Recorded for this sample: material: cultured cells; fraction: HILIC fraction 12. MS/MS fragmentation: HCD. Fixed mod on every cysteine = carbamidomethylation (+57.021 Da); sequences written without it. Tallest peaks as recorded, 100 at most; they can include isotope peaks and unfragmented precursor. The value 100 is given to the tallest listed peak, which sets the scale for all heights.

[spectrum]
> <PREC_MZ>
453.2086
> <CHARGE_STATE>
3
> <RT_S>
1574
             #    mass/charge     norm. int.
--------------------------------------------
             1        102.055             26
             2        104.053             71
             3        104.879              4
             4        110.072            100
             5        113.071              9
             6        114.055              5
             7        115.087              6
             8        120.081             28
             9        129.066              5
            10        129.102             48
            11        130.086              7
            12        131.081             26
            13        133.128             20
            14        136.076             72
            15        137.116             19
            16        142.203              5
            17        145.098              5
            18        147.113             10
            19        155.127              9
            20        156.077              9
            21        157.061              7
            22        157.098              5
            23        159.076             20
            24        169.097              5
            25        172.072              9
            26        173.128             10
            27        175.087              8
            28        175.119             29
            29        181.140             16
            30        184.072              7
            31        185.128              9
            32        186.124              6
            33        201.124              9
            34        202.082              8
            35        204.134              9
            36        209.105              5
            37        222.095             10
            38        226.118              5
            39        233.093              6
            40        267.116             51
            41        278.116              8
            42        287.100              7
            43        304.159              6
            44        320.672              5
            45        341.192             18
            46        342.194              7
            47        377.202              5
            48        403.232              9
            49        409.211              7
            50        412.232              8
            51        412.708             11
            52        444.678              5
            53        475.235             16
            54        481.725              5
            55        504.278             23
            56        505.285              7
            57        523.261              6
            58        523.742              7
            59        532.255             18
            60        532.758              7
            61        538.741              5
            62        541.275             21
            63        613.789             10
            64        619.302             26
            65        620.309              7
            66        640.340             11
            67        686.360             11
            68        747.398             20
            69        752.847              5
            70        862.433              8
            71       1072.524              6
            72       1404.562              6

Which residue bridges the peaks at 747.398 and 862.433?
The separation is 115.035, consistent with aspartate (D) at residue mass 115.027.

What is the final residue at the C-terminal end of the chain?
Arginine, R.

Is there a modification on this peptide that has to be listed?
The answer is no.

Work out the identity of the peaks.
- y(1) +R, 175.12
- y(2) +E, 304.16
- y(3) +V, 403.23
- y(4) +T, 504.28
- y(5) +D, 619.30
- y(6) +K, 747.40
- y(7) +D, 862.43
- y(8)^2 +S, 475.24
- y(9)^2 +N, 532.26
- y(10)^2 +Y, 613.79
- y(9)-NH3^2, 523.74
- a(2), 267.12
- imm. E, 102.06
- imm. M, 104.05
- imm. Y, 136.08
- y(4) isotope, 505.29
- y(9)^2 isotope, 532.76
- y(5) isotope, 620.31

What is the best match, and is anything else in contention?
MYNSDKDTVER
Probability correct: 0.99

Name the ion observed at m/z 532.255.
m/z 532.255 = y(9)^2; the last 9 residues (NSDKDTVER), charge 2+.

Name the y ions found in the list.
y1, y2, y3, y4, y5, y6, y7, y8, y9 and y10.

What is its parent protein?
Kinesin-like protein KIF1A (KIF1A, Q12756), residues 1606 to 1616.